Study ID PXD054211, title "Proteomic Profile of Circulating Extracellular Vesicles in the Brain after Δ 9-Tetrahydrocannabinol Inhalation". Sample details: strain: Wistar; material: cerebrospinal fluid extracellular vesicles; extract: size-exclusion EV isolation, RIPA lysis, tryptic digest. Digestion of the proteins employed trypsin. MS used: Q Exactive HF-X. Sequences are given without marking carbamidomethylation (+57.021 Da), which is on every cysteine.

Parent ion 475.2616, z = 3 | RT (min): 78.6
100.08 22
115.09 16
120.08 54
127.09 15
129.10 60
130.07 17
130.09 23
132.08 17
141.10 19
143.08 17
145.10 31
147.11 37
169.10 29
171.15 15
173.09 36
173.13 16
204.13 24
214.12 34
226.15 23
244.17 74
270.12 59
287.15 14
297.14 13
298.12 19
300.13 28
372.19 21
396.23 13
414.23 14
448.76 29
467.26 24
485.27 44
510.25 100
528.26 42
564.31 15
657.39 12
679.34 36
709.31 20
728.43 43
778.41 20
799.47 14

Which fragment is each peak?
y1-H2O 129.10
y1-NH3 130.09
y1 147.11
y2-H2O 226.15
y2 244.17
a2 287.15
b2-H2O 297.14
b2-NH3 298.12
int AGDK 372.19
int GDKL 414.23
y9++ 448.76
b4-H2O 510.25
b4 528.26
y6 657.39
y7 728.43
y8 799.47

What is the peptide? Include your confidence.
{"QWVNPAAGDKLPK": "99%"}

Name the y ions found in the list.
y1, y2, y6, y7, y8 and y9.

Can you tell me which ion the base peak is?
m/z 510.25, ion b4-H2O, the first 4 residues (QWVN), charge 1+ after loss of water.